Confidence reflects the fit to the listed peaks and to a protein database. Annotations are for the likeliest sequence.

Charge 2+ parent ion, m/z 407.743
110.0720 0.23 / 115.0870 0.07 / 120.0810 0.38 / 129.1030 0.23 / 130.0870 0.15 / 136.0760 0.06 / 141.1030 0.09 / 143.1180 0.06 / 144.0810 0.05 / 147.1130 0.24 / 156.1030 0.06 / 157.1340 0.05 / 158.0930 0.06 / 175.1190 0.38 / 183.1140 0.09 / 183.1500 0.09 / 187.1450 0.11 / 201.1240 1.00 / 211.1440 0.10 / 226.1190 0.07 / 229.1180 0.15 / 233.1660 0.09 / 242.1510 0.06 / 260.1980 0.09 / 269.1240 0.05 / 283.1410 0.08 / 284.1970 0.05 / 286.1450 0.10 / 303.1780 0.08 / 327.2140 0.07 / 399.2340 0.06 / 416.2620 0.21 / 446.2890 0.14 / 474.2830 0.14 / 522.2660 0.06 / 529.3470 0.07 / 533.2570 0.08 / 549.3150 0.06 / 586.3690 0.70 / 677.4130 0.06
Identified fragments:
y1	175.1190
y2	303.1780
y3	416.2620
y4	529.3470
y5	586.3690
b2	229.1180
y1-NH3	158.0930
a2	201.1240
prec-NH3++	399.2340
internal LQ	242.1510
internal LGL	284.1970
Sequence: DLGLLQR
Confidence: confident
Monoisotopic mass: 813.4709 Da
Matched intensity: 47%
Cleavages seen: 5 of 6
Taxon: Neurospora crassa
Residues the ladder does not order: D1-L2

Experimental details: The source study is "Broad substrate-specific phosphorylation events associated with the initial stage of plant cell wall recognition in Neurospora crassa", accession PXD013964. The sample comes from Neurospora crassa. Experimental condition: strain: FGSC 2489; genotype: wild type; medium: Vogel's salts, pre-grown on 2% sucrose; treatment: cellobiose; dose: 0.5%; time: 2 minute. Protease for the digest: trypsin. MS/MS acquired on Q Exactive.